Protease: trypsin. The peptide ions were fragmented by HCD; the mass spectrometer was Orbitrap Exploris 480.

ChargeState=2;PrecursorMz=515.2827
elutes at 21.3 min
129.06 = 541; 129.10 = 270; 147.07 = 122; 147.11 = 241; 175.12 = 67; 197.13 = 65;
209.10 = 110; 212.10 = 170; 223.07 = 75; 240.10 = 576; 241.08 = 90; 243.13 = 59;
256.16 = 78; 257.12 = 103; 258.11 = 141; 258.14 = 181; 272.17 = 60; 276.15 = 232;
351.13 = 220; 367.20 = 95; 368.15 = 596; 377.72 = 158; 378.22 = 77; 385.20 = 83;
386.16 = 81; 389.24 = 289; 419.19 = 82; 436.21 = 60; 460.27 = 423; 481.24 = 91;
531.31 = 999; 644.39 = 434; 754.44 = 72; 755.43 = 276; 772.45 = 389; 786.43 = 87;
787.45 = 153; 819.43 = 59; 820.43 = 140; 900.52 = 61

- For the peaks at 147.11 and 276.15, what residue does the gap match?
  That is a gap of 129.04, so it matches glutamate (E) (residue mass 129.04).

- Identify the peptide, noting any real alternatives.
  1) EQQIAALEK	99%

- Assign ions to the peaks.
  147.11: y1
276.15: y2
389.24: y3
460.27: y4
531.31: y5
644.39: y6
772.45: y7
258.11: b2
386.16: b3
129.10: y1-H2O
258.14: y2-H2O
754.44: y7-H2O
755.43: y7-NH3
377.72: y7-H2O++
378.22: y7-NH3++
240.10: b2-H2O
241.08: b2-NH3
368.15: b3-H2O
481.24: b4-H2O
243.13: int LE
256.16: int IAA
257.12: int QQ
385.20: int AALE

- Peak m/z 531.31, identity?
  For m/z 531.31, the assignment is y5: the last 5 residues (AALEK), charge 1+.